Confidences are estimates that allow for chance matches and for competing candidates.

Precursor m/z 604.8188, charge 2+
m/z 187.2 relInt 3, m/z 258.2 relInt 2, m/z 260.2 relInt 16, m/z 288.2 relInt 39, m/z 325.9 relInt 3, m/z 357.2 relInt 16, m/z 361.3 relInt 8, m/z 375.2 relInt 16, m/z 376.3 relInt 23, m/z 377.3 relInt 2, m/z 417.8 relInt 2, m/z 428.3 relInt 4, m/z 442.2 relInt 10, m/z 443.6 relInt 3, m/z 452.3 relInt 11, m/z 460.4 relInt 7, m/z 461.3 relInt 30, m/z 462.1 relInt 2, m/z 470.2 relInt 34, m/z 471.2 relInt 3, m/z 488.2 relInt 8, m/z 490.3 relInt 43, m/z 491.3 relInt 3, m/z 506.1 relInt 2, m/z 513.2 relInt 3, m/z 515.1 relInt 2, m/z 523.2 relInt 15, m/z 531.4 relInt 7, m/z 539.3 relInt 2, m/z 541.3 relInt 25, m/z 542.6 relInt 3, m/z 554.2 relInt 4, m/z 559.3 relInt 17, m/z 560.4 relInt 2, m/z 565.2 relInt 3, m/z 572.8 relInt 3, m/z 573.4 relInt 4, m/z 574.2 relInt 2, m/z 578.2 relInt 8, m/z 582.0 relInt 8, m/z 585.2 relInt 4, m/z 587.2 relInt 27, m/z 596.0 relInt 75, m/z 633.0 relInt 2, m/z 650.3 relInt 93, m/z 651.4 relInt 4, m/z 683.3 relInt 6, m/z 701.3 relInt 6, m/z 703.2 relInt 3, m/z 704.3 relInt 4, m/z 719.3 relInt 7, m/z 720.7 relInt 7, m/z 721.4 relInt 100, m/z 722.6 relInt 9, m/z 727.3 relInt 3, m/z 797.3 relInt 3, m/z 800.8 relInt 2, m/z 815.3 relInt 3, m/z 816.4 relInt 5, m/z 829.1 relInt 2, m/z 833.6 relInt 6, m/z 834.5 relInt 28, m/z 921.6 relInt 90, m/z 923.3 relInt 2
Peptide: TWSIAC(cam)NK(tmt) [99%]
Calculated mass: 1207.6222 Da | Backbone bonds with an ion: 6 of 7 | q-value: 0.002 | Protein's organism: Paratrimastix pyriformis | Observed mass: 1207.623 Da | Residues whose order the peaks leave open: T1-W2
Fragment matches: 376.3 is y1, 490.3 is y2, 650.3 is y3, 721.4 is y4, 361.3 is y4^2, 834.5 is y5, 417.8 is y5^2, 921.6 is y6, 461.3 is y6^2, 288.2 is b2, 375.2 is b3, 488.2 is b4, 559.3 is b5, 719.3 is b6, 452.3 is y6-H2O^2, 357.2 is b3-H2O, 470.2 is b4-H2O, 541.3 is b5-H2O, 701.3 is b6-H2O, 815.3 is b7-H2O, 816.4 is b7-NH3, 260.2 is a2, 596.0 is precursor-H2O^2, 377.3 is y1 13C, 471.2 is b4-H2O 13C, 491.3 is y2 13C, 560.4 is b5 13C, 651.4 is y3 13C, 722.6 is y4 13C

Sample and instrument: Origin (species): Paratrimastix pyriformis. The sample: material: cells; tmt channels: differential centrifugation subcellular fractions (LOPIT). The proteins were cleaved with trypsin. The instrument in this experiment was Orbitrap Fusion; ions were fragmented by CID. Fragment m/z values are accurate only to about 0.5.